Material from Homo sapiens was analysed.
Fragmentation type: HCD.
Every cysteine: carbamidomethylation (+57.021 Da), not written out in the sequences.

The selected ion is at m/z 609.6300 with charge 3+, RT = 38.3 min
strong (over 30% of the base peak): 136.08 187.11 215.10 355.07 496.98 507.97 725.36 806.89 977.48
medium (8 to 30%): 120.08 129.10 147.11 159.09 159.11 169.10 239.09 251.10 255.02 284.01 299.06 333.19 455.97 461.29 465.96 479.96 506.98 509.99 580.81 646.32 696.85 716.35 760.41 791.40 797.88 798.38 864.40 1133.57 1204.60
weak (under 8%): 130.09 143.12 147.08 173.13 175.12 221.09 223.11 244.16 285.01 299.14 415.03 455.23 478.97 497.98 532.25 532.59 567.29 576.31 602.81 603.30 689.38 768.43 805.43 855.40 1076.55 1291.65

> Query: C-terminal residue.
Lysine, symbol K.

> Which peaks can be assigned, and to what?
{"y1-H2O": 129.10, "y1-NH3": 130.09, "immonium Y": 136.08, "y1": 147.11, "immonium W": 159.09, "a2": 187.11, "b2": 215.10, "y2": 333.19, "y3": 461.29, "y9²⁺": 567.29, "y4": 576.31, "y10²⁺": 602.81, "y11²⁺": 646.32, "y12²⁺": 696.85, "y13-H2O²⁺": 716.35, "y13²⁺": 725.36, "y6": 791.40, "y14-H2O²⁺": 797.88, "y14-NH3²⁺": 798.38, "y14²⁺": 806.89, "y15-H2O²⁺": 855.40, "y15²⁺": 864.40, "y7": 977.48, "y8": 1076.55, "y9": 1133.57, "y10": 1204.60, "y11": 1291.65}

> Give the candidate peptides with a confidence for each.
VDYGTSAGVWSQDKWK
Conf.: 0.99
Runners-up: -

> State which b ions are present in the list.
b2.

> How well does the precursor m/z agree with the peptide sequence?
The calculated value is m/z 609.6284, and the resulting error is +2.5 ppm.

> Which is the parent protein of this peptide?
YTH domain-containing family protein 1 (YTHDF1, Q9BYJ9), residues 456 to 471.